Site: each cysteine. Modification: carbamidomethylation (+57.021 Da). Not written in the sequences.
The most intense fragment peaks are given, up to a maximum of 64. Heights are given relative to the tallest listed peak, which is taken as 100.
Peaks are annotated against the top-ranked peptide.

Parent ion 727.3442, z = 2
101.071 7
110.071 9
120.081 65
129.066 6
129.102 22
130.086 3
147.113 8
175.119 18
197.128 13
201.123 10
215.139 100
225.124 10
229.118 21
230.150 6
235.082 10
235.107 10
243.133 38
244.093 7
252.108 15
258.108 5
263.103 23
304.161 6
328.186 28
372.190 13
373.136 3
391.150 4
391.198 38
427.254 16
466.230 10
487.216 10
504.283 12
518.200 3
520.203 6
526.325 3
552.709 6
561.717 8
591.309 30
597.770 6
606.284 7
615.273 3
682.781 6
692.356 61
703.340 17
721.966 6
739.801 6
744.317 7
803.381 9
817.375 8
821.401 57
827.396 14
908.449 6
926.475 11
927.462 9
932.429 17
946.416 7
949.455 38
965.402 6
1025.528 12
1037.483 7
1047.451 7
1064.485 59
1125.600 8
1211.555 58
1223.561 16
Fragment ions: y1 175.119, y2 304.161, y3 391.198, y4 504.283, y5 591.309, y6 692.356, y7 821.401, y8 949.455, y9 1064.485, y10 1211.555, y10^2 606.284, b2 243.133, y7-H2O 803.381, y8-NH3 932.429, y8-H2O^2 466.230, y9-NH3 1047.451, y10-NH3^2 597.770, b2-H2O 225.124, b3-H2O 372.190, b4-H2O 487.216, b5-H2O 615.273, b6-H2O 744.317, a2 215.139, int. SI 201.123, int. FD-CO 235.107, int. DQ 244.093, int. QE 258.108, int. FD 263.103, int. DQE 373.136, int. FDQE 520.203, imm Q 101.071, imm F 120.081
Top hit: EIFDQETSISER
Chance of being right: 99%
Chemical formula: C61H96N16O25
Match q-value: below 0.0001
From protein: Ribosome biogenesis regulatory protein (NEZAVI_LOCUS2142, A0A9P0E9U8)
Position in protein: 290-301
Species: Nezara viridula
Residues the ladder does not order: E1-I2
Likely interfering peptide: DLVVVVGAHDVNSK, 2+, precursor 726.40. Ions: y1 147.113, b2 229.118, b3 328.186, b4 427.254, b5 526.325, y8 827.396, y9 926.475

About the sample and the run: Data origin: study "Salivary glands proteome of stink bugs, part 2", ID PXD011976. Taxonomy: Nezara viridula. Sample conditions: material: salivary glands; sex and stage: mature female; extract: soluble protein extract, trypsin digest. Proteins were digested with trypsin. Instrument | Q Exactive Plus.